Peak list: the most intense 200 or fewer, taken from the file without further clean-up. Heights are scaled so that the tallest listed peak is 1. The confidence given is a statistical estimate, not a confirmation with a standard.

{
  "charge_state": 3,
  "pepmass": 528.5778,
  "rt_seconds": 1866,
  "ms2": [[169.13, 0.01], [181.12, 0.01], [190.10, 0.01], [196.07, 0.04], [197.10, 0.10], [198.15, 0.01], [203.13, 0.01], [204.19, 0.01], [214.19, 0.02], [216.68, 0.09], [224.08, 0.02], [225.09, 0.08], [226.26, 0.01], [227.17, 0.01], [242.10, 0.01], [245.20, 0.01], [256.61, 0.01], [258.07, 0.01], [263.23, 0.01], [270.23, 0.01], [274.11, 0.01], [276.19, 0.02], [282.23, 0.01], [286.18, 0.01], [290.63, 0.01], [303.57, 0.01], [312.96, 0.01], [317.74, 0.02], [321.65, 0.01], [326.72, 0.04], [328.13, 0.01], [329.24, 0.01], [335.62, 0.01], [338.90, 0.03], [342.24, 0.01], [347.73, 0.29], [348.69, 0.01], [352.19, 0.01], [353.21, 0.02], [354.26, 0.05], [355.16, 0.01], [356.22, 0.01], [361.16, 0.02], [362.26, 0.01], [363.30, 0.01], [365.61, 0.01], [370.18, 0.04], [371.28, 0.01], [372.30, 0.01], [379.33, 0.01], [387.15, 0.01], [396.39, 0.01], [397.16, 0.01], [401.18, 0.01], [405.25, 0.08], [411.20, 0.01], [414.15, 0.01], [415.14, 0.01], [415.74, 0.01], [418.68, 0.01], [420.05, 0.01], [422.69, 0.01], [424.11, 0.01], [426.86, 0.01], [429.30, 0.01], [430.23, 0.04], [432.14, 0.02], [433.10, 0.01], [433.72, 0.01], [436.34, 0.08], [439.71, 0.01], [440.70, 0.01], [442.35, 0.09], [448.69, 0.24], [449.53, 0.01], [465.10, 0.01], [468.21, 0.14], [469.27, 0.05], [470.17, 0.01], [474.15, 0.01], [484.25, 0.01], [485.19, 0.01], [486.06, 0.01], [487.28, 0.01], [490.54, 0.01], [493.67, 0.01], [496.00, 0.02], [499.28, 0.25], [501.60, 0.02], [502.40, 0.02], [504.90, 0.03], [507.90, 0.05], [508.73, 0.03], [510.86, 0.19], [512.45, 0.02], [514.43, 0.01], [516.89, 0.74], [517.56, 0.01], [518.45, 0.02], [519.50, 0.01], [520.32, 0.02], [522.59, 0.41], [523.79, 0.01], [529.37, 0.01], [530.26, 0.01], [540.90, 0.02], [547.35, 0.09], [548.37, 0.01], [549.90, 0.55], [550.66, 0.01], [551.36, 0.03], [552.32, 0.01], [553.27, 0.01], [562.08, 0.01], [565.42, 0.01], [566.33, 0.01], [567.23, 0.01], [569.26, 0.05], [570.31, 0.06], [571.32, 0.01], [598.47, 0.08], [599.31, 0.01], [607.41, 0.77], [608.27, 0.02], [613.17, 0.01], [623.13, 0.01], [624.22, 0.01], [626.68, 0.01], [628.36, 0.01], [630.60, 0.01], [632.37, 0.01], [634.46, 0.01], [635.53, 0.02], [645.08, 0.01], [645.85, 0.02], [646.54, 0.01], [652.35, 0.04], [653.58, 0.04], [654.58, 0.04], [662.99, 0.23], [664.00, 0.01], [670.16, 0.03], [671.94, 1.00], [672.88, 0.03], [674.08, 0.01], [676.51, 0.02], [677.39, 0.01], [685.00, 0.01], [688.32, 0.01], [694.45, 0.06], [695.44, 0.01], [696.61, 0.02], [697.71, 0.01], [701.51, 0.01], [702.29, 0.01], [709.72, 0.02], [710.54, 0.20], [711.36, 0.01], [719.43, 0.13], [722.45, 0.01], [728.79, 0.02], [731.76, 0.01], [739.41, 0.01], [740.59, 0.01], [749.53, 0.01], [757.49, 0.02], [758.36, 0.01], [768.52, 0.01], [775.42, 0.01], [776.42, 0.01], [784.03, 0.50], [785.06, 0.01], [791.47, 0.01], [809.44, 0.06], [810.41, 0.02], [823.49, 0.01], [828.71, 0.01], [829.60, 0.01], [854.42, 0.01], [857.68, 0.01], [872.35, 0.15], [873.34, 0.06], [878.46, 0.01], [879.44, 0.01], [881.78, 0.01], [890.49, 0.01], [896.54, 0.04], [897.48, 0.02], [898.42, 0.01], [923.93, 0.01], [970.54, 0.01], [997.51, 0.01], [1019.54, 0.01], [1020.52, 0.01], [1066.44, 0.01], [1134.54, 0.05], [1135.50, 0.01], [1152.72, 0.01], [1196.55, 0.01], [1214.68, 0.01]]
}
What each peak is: 432.14 -> y3 +REK | 216.68 -> y3^2 | 547.35 -> y4 +D | 694.45 -> y5 +F | 347.73 -> y5^2 | 809.44 -> y6 +D | 896.54 -> y7 +S | 448.69 -> y7^2 | 499.28 -> y8^2 +T | 549.90 -> y9^2 +T | 607.41 -> y10^2 +D | 671.94 -> y11^2 +E | 598.47 -> y10-18^2 | 662.99 -> y11-18^2 | 442.35 -> y11-18^3 | 224.08 -> b2-18 | 225.09 -> b2-17 | 353.21 -> b3-18 | 354.26 -> b3-17 | 468.21 -> b4-18 | 569.26 -> b5-18 | 570.31 -> b5-17 | 872.35 -> b8-18 | 1134.54 -> b10-18 | 710.54 -> b12-18^2 | 719.43 -> b12^2 or y12-18^2 | 522.59 -> parent-18^3 | 355.16 -> b3-17 iso1 | 433.10 -> y3 iso1 | 548.37 -> y4 iso1 | 571.32 -> b5-17 iso1 | 695.44 -> y5 iso1 | 810.41 -> y6 iso1 | 873.34 -> b8-18 iso1 | 897.48 -> y7 iso1 | 1135.50 -> b10-18 iso1
Peptide call: QIEDTTSDFDREK - 0.99
Mods: none; Formula: C65H102N18O28; Calculated mass: 1582.7111 Da; Precursor mass error: +0.3 ppm; Intensity explained: 62%; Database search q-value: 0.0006; Protein match: Chaperonin GroEL (groEL, A0A1M5YVS5)

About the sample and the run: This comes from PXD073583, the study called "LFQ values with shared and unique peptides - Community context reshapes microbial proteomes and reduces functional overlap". Sample details: medium: YCFA medium. Digestion protease: trypsin. MS/MS fragmentation: CID. Low-resolution MS/MS; allow 0.5 m/z on fragment masses.